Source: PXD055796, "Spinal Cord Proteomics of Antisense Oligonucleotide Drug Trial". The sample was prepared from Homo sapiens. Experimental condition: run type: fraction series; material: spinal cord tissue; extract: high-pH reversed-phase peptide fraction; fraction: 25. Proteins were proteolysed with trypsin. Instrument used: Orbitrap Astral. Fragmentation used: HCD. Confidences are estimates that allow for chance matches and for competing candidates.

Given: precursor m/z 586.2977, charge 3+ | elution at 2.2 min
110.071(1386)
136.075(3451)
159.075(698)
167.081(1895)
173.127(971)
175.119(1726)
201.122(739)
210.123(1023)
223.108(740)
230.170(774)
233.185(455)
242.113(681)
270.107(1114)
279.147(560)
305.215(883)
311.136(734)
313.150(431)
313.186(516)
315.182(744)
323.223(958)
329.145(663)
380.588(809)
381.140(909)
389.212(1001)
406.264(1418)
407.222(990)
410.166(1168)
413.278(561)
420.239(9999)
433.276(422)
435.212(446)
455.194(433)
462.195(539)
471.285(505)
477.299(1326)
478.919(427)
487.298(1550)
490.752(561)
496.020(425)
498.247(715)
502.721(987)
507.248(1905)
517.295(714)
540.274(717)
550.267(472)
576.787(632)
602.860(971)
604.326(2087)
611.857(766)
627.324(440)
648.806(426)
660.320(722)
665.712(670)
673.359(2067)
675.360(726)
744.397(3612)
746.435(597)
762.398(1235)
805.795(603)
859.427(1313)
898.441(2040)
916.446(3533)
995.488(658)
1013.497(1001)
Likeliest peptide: [TMTpro]-DPSASPGD[Dehydrated]AGEQAIR 50%
Observed mass: 1755.871 Da
Fragment assignments: b1 = 420.24; y7 = 744.40; b3 = 604.33; y6 = 673.36; y9 = 898.44; y1 = 175.12; y4 = 487.30; b5 = 762.40; b8 = 1013.50; tag ion = 305.22; int. EQA-H2O = 311.14; b4 = 675.36; y14-H2O++ = 660.32; y10++ = 498.25; b2 = 517.30; int. SPG = 242.11; int. EQA = 329.15; y10 = 995.49; int. QAI = 313.19; int. ASPG = 313.15